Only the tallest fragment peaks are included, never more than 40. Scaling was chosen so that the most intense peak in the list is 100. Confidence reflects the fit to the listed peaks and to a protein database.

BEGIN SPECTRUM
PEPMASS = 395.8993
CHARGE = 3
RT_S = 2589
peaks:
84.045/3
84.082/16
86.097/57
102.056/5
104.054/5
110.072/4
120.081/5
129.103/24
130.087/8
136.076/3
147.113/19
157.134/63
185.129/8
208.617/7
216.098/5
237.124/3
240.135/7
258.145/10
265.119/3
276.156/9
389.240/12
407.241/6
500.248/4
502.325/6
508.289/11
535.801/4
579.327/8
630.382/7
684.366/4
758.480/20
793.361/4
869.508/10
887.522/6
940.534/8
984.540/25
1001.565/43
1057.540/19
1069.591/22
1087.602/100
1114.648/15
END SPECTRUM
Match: ALNEKQILEK [99%]
PTMs: none
Matched intensity: 63%
Bond coverage: 9 of 9
Observed mass: 1184.676 Da
Residues whose order the peaks leave open: none
Annotation: 147.113 = y1; 276.156 = y2; 389.240 = y3; 502.325 = y4; 630.382 = y5; 758.480 = y6; 887.522 = y7; 1001.565 = y8; 1114.648 = y9; 185.129 = b2; 684.366 = b6; 129.103 = y1-H2O; 130.087 = y1-NH3; 258.145 = y2-H2O; 869.508 = y7-H2O; 984.540 = y8-NH3; 157.134 = a2; 500.248 = int(NEKQ); 84.045 = Imm-E-H2O; 84.082 = Imm-K-NH3; 86.097 = Imm-L/I; 102.056 = Imm-E

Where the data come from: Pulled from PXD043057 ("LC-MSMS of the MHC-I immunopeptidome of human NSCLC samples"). The sample was sourced from Homo sapiens. The sample: material: lung tumor tissue; clinical group: non-small cell lung carcinoma; extract: MHC class I immunoprecipitation (W6/32), eluted peptides. These are peptides measured without any protease digest. What were the spectra measured on? orbitrap.